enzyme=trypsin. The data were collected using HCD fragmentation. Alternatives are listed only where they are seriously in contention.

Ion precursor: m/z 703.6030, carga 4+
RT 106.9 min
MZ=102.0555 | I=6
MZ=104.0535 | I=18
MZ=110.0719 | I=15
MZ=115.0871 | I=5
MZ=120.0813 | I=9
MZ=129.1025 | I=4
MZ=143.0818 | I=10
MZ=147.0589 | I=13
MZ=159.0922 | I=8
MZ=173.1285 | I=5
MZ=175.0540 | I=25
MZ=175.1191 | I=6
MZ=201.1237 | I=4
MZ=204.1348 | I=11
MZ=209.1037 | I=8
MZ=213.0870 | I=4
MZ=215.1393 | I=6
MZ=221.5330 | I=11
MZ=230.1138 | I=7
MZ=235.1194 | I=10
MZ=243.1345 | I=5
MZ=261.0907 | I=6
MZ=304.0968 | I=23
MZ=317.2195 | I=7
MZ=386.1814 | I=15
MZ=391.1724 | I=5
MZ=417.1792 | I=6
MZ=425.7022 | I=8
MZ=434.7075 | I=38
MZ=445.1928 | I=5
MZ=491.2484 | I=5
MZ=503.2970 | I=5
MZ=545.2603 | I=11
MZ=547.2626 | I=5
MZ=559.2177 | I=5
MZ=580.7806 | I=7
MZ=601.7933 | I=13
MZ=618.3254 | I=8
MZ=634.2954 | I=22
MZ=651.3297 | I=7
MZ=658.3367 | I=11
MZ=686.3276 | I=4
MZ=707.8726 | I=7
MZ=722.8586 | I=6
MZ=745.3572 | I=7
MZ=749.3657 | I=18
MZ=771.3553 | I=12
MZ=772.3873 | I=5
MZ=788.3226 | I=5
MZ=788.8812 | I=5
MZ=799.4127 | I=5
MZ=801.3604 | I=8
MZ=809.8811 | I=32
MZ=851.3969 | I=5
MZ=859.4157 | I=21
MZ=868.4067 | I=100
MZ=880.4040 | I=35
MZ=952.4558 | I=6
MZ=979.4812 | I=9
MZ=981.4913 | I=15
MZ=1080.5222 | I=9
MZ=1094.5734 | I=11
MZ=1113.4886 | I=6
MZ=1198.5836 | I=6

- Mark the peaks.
  y1 +R (175.12) | y4 +GWE (547.26) | y5 +S (634.30) | y6 +H (771.36) | y6²⁺ (386.18) | y7 +P (868.41) | y7²⁺ (434.71) | y8 +I (981.49) | y8²⁺ (491.25) | y9 +I (1094.57) | b1 +(+43.01)-M (175.05) | b2 +E (304.10) | b3 +I (417.18) | b8 (952.46) | b9²⁺ +H (545.26) | b10²⁺ +A (580.78) | b13²⁺ +LTD (745.36) | b14²⁺ +E (809.88) | b15²⁺ +V (859.42) | y7-H2O²⁺ (425.70) | a1 (147.06) | int HA (209.10) | int LT (215.14) | int PH (235.12) | int EI (243.13) | int TDEV (445.19) | imm E (102.06) | imm M (104.05) | imm H (110.07) | imm W (159.09)

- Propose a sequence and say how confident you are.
  (+43.01)-MEIVDHALHALTDEVIIPHSGWER - 99%

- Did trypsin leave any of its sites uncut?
  Count: 0.

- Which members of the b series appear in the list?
  b1, b2, b3, b8, b9, b10, b13, b14 and b15.

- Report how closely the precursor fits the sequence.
  theoretical_mz=703.6025; error=+0.7 ppm.

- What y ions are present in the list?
  y1, y4, y5, y6, y7, y8 and y9.